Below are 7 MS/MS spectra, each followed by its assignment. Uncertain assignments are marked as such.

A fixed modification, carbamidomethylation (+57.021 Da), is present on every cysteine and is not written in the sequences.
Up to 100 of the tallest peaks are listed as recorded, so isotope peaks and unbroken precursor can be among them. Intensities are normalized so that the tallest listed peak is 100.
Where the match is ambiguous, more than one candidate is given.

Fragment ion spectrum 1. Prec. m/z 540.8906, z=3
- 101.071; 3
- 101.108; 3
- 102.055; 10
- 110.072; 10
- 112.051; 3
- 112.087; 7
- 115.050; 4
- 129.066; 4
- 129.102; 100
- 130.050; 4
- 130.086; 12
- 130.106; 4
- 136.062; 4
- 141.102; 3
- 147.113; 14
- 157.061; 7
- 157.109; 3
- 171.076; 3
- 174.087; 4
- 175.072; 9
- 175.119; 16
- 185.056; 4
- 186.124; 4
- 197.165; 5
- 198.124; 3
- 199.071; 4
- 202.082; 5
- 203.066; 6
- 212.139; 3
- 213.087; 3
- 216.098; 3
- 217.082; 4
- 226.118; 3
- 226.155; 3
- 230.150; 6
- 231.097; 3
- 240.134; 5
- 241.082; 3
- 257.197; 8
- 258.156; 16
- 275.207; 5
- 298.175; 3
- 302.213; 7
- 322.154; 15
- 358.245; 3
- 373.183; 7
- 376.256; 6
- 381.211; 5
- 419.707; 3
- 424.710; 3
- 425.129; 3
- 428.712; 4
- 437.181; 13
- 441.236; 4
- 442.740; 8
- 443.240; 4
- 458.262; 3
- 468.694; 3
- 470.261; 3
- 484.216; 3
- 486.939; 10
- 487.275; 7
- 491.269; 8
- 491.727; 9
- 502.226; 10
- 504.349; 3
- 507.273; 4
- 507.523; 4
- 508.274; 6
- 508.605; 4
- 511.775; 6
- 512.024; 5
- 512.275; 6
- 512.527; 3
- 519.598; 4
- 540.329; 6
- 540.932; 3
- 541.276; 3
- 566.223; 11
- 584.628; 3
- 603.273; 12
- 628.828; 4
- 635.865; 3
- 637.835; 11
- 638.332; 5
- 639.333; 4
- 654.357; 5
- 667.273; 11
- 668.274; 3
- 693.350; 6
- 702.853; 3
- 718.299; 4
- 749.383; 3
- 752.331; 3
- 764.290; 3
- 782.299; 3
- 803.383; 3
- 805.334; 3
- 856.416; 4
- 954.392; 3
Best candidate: KKS[+79.9663]VGGDSDTEDM[+15.9949]R (90%); KKSVGGDS[+79.9663]DTEDM[+15.9949]R (10%)
The site of the modification is ambiguous.
Observed mass: 1619.650 Da
Fragment ions (top candidate): 101.108 is a1; 102.055 is E immonium; 112.087 is R-NH3 immonium; 129.102 is b2²⁺; 157.109 is y1-H2O; 175.119 is y1; 257.197 is b2; 258.156 is y2-CH4SO; 322.154 is y2; 373.183 is y3-CH4SO; 428.712 is b9-H3PO4²⁺; 437.181 is y3; 468.694 is b9-H2O²⁺; 502.226 is y4-CH4SO; 566.223 is y4; 603.273 is y5-CH4SO; 654.357 is b7-H3PO4; 667.273 is y5; 668.274 is y5 iso1; 718.299 is y6-CH4SO; 752.331 is b7; 764.290 is y6-H2O; 782.299 is y6; 805.334 is y7-CH4SO; 856.416 is b9-H3PO4; 954.392 is b9

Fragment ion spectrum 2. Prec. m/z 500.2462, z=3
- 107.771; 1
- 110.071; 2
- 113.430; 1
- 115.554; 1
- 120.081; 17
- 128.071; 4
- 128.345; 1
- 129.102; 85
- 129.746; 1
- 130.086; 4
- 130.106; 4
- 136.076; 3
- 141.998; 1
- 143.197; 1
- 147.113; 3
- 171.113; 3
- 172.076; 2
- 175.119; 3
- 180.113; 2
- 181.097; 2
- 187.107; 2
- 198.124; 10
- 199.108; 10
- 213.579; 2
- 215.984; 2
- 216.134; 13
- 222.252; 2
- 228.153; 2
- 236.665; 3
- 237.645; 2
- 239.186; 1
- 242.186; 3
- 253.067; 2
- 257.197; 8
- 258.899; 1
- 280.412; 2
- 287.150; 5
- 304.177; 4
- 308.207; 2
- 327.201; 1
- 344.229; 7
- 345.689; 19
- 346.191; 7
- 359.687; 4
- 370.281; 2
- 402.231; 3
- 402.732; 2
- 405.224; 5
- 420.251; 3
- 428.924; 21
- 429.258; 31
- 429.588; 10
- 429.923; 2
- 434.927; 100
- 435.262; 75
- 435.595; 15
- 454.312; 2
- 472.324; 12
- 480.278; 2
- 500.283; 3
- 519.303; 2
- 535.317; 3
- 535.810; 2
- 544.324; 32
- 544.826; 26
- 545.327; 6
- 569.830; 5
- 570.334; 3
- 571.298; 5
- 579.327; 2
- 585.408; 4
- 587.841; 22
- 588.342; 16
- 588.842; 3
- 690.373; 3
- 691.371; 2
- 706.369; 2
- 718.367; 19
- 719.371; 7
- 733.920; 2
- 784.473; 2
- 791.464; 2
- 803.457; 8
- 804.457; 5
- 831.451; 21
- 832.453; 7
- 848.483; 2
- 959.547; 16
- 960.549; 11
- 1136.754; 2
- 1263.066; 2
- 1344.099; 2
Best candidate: FRTPS[+79.9663]FLKKS[+79.9663]K (95%)
Observed mass: 1497.717 Da
Fragment ions: 120.081 is F immonium; 129.102 is y1-H2O; 130.086 is y1-NH3; 130.106 is y1-H2O iso1; 147.113 is y1; 216.134 is y2-H3PO4; 236.665 is y4-H3PO4²⁺; 287.150 is b2-NH3; 304.177 is b2; 344.229 is y3-H3PO4; 359.687 is b6-H3PO4²⁺; 370.281 is LKK internal; 405.224 is b3; 472.324 is y4-H3PO4; 480.278 is b8-H3PO4²⁺; 544.324 is b9-H3PO4²⁺; 544.826 is b9-H3PO4²⁺ iso1; 545.327 is b9-H3PO4²⁺ iso2; 571.298 is b5-H3PO4; 585.408 is y5-H3PO4; 718.367 is b6-H3PO4; 719.371 is b6-H3PO4 iso1; 831.451 is b7-H3PO4; 832.453 is b7-H3PO4 iso1; 959.547 is b8-H3PO4; 960.549 is b8-H3PO4 iso1

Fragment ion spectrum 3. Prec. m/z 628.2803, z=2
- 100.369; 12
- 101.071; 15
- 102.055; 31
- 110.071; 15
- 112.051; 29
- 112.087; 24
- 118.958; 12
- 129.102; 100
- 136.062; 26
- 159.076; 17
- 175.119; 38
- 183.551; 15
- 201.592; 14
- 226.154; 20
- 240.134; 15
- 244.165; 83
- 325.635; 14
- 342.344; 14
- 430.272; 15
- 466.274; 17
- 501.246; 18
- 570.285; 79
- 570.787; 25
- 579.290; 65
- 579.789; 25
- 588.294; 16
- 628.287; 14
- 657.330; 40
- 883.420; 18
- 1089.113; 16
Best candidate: no reliable match
Observed mass: 1254.546 Da

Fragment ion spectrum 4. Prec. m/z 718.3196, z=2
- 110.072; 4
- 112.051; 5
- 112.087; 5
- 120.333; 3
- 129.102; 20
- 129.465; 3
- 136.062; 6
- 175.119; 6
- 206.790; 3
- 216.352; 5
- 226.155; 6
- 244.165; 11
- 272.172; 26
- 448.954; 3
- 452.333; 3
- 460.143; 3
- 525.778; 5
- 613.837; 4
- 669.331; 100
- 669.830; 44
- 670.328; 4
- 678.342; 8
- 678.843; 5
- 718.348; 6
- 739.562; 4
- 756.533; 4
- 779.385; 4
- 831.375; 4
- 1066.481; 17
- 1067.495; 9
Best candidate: no reliable match
Observed mass: 1434.625 Da

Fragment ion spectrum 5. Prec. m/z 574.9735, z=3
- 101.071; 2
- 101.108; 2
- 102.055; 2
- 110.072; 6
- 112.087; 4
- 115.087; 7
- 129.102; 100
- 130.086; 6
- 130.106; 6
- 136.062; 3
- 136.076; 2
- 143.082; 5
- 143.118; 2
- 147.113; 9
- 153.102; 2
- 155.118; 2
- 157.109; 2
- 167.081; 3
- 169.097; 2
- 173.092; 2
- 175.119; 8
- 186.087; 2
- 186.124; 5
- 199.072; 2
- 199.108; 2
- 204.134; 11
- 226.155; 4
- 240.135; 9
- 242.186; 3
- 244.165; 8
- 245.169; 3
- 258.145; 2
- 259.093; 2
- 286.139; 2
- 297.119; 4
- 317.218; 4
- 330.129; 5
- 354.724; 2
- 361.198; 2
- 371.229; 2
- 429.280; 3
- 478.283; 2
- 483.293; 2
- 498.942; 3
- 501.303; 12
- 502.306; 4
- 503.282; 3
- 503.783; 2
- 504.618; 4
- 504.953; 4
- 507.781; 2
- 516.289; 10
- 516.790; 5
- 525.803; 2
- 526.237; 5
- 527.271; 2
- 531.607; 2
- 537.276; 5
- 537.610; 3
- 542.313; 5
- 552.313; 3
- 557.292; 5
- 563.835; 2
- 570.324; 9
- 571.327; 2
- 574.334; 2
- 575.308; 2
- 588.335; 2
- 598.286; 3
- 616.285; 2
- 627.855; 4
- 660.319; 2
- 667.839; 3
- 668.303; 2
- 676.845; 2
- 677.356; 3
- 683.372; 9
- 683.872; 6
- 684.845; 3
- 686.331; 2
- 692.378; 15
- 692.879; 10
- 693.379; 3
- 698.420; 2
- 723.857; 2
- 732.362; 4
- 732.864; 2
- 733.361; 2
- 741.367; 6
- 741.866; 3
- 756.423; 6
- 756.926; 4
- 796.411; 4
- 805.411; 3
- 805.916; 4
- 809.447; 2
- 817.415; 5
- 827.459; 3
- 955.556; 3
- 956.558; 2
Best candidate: IKEEAVKEKS[+79.9663]PSLGK (98%)
Observed mass: 1721.899 Da
Fragment ions: 101.108 is K immonium; 102.055 is E immonium; 129.102 is y1-H2O; 130.086 is y1-NH3; 130.106 is y1-H2O iso1; 147.113 is y1; 186.124 is y2-H2O; 204.134 is y2; 240.135 is SLG-H2O internal; 242.186 is b2; 258.145 is SLG internal; 317.218 is y3; 330.129 is EEA internal; 371.229 is b3; 478.283 is y9-H3PO4²⁺; 483.293 is y5-H2O; 501.303 is y5; 502.306 is y5 iso1; 527.271 is y9²⁺; 537.276 is y14³⁺; 537.610 is y14³⁺ iso1; 542.313 is prec-H3PO4³⁺; 570.324 is y6-H3PO4; 571.327 is y6-H3PO4 iso1; 627.855 is y12-H3PO4²⁺; 667.839 is y12-H2O²⁺; 668.303 is y6; 676.845 is y12²⁺; 677.356 is y12²⁺ iso1; 692.378 is y13-H3PO4²⁺; 692.879 is y13-H3PO4²⁺ iso1; 693.379 is y13-H3PO4²⁺ iso2; 698.420 is y7-H3PO4; 732.362 is y13-H2O²⁺; 732.864 is y13-H2O²⁺ iso1; 733.361 is y13-H2O²⁺ iso2; 741.367 is y13²⁺; 741.866 is y13²⁺ iso1; 756.423 is y14-H3PO4²⁺; 756.926 is y14-H3PO4²⁺ iso1; 805.411 is y14²⁺; 805.916 is y14²⁺ iso1; 827.459 is y8-H3PO4; 955.556 is y9-H3PO4; 956.558 is y9-H3PO4 iso1

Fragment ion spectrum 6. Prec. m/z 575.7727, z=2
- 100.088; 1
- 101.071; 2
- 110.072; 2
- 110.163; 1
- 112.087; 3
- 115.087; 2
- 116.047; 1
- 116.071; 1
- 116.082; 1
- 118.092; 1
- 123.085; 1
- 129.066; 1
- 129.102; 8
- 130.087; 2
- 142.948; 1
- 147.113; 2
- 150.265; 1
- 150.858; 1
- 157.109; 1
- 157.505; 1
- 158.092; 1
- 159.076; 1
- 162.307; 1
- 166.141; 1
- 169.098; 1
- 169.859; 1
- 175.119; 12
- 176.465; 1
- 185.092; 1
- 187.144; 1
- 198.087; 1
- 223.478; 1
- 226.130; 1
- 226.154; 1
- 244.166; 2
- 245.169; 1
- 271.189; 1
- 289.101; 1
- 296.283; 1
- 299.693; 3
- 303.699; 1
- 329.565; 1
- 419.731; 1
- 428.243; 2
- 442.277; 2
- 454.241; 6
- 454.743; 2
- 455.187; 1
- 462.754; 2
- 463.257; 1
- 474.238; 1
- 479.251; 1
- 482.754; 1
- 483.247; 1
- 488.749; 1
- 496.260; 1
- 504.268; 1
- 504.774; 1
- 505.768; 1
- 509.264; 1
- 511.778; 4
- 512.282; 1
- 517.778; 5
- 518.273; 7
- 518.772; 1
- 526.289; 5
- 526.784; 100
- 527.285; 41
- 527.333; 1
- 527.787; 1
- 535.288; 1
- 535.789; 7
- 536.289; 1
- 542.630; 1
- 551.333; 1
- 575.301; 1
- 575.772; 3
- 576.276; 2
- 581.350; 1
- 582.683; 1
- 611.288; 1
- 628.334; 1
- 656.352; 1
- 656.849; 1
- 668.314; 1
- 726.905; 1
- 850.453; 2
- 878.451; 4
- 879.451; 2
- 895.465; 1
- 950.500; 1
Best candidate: AGS[+79.9663]QERGPLR (99%)
Observed mass: 1149.531 Da
Fragment ions: 101.071 is a2; 112.087 is R-NH3 immonium; 129.066 is b2; 157.109 is y1-H2O; 158.092 is y1-NH3; 175.119 is y1; 198.087 is b3-H3PO4; 299.693 is y5²⁺; 419.731 is y7-NH3²⁺; 428.243 is y7²⁺; 442.277 is y4; 455.187 is b5-H3PO4; 462.754 is y8-H3PO4²⁺; 463.257 is y8-H3PO4²⁺ iso1; 526.784 is prec-H3PO4²⁺; 527.285 is prec-H3PO4²⁺ iso1; 527.787 is prec-H3PO4²⁺ iso2; 575.772 is prec²⁺; 576.276 is prec²⁺ iso1; 581.350 is y5-NH3; 611.288 is b6-H3PO4; 668.314 is b7-H3PO4; 878.451 is b9-H3PO4; 879.451 is b9-H3PO4 iso1

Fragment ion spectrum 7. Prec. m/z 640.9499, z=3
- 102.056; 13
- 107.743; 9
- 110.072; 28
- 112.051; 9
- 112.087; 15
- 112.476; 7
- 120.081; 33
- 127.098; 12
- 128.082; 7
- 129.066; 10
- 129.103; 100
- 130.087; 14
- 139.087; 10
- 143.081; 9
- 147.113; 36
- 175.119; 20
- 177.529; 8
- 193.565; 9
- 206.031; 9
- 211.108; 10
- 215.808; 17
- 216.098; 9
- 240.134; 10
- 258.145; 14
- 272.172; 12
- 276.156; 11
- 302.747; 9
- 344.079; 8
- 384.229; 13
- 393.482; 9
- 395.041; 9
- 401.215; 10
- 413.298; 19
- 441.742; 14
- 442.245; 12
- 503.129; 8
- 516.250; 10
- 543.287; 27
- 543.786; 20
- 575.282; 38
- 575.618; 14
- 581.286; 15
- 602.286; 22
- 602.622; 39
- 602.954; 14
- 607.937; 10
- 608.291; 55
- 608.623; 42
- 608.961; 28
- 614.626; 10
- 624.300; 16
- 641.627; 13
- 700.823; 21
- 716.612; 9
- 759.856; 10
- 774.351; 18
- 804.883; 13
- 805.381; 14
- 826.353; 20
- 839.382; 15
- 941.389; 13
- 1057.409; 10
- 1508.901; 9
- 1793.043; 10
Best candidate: KRKPSTS[+79.9663]DDSDSNFEK (40%); KRKPS[+79.9663]TSDDSDSNFEK (30%); KRKPST[+79.9663]SDDSDSNFEK (30%)
The site of the modification is ambiguous.
Observed mass: 1919.828 Da
Fragment ions (top candidate): 102.056 is E immonium; 112.087 is R-NH3 immonium; 120.081 is F immonium; 129.103 is y1-H2O; 130.087 is y1-NH3; 147.113 is y1; 258.145 is y2-H2O; 276.156 is y2; 384.229 is b7-H3PO4²⁺; 413.298 is b3; 441.742 is b8-H3PO4²⁺; 442.245 is b8-H3PO4²⁺ iso1; 608.291 is prec-H3PO4³⁺; 608.623 is prec-H3PO4³⁺ iso1; 608.961 is prec-H3PO4³⁺ iso2; 624.300 is y5; 700.823 is b13-H3PO4²⁺; 774.351 is b14-H3PO4²⁺; 826.353 is y7; 941.389 is y8

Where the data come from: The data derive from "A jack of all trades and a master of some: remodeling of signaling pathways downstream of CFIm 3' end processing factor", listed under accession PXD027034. The sample originates from Homo sapiens. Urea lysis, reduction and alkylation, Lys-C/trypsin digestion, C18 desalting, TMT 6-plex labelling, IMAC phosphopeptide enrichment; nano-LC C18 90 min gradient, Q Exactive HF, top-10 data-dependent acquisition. Instrument used: Q Exactive HF.